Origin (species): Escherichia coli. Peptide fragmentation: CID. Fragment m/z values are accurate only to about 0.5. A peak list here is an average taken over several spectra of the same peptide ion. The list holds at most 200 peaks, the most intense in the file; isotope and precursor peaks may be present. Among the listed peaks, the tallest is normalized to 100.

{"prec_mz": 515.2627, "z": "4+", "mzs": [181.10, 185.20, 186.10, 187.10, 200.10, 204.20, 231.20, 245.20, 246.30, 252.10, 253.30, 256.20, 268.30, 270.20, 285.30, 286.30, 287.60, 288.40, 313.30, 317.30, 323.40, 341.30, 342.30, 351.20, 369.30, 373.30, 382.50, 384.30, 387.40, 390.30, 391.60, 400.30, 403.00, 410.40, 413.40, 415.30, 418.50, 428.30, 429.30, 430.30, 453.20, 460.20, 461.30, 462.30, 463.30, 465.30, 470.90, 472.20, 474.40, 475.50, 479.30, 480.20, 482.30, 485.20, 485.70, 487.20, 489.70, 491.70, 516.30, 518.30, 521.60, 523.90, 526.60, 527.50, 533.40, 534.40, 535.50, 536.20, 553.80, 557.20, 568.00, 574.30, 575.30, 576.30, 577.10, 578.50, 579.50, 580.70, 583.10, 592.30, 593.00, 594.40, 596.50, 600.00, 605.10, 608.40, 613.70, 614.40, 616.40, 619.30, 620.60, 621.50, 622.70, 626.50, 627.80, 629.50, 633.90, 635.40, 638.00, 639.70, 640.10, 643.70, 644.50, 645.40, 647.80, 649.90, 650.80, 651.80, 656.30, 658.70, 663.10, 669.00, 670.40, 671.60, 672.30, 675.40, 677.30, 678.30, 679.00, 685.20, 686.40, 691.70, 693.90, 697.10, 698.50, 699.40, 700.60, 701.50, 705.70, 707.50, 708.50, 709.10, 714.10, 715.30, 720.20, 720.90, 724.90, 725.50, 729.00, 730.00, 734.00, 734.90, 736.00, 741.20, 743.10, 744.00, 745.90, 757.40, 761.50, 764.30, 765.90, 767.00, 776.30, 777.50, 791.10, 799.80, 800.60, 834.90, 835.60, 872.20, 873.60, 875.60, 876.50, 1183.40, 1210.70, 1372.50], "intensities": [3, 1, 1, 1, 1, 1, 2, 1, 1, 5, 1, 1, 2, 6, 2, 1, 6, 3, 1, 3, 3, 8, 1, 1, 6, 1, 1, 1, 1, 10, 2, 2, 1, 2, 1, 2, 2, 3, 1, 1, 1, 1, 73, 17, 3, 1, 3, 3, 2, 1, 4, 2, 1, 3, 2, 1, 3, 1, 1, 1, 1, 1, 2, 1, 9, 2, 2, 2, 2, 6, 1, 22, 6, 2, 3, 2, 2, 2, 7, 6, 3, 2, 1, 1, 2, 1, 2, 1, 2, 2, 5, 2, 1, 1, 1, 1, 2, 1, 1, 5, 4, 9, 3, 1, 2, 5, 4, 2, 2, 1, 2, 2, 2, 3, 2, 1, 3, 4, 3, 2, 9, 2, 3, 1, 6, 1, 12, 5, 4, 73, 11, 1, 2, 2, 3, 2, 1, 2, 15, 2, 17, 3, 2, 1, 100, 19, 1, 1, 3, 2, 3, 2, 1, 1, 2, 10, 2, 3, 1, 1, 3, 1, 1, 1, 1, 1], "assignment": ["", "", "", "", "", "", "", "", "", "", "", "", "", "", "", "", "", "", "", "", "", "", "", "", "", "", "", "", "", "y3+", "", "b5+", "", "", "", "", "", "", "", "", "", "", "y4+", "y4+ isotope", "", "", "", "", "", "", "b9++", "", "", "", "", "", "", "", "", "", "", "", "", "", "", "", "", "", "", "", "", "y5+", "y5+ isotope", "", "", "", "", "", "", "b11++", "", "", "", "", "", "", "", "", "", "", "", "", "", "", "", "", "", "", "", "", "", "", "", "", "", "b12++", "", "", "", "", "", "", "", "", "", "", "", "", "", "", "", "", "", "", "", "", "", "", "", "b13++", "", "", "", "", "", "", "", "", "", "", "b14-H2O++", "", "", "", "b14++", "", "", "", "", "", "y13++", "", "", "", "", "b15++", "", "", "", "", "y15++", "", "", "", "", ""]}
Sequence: AAGLSQYEHLIDDAIAWGK
Probability: 99%
Mods: none; Formula: C93H140N24O29; Backbone bonds with an ion: 10 of 18; Protein's organism: Escherichia coli; Order not fixed by the main ion series: A1-L4, Y7-H9, W17-K19